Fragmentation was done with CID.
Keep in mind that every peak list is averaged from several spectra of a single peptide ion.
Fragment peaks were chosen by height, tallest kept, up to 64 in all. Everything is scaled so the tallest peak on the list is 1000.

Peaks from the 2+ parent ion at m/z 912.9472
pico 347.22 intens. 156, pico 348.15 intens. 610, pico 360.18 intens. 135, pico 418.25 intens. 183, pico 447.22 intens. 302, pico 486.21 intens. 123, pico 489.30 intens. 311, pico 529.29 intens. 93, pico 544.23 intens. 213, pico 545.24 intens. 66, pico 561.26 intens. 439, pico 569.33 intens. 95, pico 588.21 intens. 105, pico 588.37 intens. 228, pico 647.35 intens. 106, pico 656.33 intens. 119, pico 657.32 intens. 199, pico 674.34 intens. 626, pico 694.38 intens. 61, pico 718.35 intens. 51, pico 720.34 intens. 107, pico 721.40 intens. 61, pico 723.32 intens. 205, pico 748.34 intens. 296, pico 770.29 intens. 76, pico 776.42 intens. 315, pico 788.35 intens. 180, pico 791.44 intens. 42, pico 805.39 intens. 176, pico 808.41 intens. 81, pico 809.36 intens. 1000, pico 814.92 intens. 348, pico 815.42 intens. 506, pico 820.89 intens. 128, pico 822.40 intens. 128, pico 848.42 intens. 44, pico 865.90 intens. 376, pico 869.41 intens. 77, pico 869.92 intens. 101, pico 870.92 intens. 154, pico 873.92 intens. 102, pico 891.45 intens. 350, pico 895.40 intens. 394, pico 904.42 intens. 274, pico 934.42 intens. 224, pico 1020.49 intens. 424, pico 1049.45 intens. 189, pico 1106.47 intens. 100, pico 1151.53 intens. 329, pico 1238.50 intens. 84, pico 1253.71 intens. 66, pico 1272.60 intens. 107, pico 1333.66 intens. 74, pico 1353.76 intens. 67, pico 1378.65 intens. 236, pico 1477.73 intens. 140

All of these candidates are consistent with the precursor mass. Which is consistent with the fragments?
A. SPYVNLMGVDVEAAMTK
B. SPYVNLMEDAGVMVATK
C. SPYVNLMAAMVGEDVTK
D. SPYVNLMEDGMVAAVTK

Which one? D, SPYVNLMEDGMVAAVTK. Series b and y, matched ions: 11 for A, 16 for B, 12 for C and 20 for D.

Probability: 99%
Fragment assignments:
y3: 347.22
y4: 418.25
y5: 489.30
y6: 588.37
y8: 776.42
y9: 891.45
y10: 1020.49
y11: 1151.53
y13: 1378.65
y14: 1477.73
y15^2: 820.89
y16^2: 869.41
b3: 348.15
b4: 447.22
b5: 561.26
b6: 674.34
b7: 805.39
b8: 934.42
b9: 1049.45
b10: 1106.47
b5-NH3: 544.23
b6-H2O: 656.33
b6-NH3: 657.32
b7-NH3: 788.35
p-NH3^2: 904.42
int. PYV: 360.18
int. PYVNLM: 718.35
b5-NH3 13C: 545.24
y16^2 13C: 869.92